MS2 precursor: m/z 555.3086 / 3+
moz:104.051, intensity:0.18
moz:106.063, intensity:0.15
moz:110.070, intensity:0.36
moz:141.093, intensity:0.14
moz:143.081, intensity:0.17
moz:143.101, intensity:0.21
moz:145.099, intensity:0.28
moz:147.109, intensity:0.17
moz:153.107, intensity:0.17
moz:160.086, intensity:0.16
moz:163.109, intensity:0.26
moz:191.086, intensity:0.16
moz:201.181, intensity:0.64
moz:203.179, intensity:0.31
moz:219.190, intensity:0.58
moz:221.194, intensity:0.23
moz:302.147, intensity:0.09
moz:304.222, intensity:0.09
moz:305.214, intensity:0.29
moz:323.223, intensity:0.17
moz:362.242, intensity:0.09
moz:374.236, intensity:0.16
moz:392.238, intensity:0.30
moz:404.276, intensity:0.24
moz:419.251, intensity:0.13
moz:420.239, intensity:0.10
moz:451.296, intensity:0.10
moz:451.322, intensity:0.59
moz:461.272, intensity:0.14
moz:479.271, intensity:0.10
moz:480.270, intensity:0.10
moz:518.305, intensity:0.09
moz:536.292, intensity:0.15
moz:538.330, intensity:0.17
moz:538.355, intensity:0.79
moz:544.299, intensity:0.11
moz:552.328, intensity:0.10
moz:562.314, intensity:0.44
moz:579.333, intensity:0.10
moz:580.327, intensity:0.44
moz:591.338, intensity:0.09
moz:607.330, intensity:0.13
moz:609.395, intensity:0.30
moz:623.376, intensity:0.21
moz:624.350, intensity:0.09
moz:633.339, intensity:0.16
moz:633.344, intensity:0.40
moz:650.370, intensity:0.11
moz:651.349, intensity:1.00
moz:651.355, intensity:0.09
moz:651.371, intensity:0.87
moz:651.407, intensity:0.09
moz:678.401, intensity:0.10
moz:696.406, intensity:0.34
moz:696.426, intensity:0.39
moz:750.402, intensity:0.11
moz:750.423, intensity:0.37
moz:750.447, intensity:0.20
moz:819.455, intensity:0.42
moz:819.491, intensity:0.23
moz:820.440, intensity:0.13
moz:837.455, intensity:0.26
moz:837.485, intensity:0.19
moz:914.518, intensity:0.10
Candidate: [iTRAQ8plex]-SSTAVSMSASK[iTRAQ8plex]
Confidence: 99%
Precursor mass error: -1.9 ppm | Matched intensity: 36% | Cleavages seen: 10 of 10
Assigned peaks: 104.051: imm. M | 305.214: whole tag | 392.238: b1 | 451.322: y1 | 461.272: b2-18 | 479.271: b2 | 538.355: y2 | 552.328: a3 | 562.314: b3-18 | 580.327: b3 | 609.395: y3 | 633.344: b4-18 | 651.355: b4 | 678.401: y4-18 | 696.426: y4 | 750.423: b5 | 819.455: b6-18 | 837.455: b6

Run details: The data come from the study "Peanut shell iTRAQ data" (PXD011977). The sample comes from Arachis hypogaea. Sample conditions: run type: fraction series; material: shell; extract: high-pH reversed-phase peptide fraction; itraq channels: mixed treatment conditions. Digestion: trypsin. Instrument: TripleTOF 5600.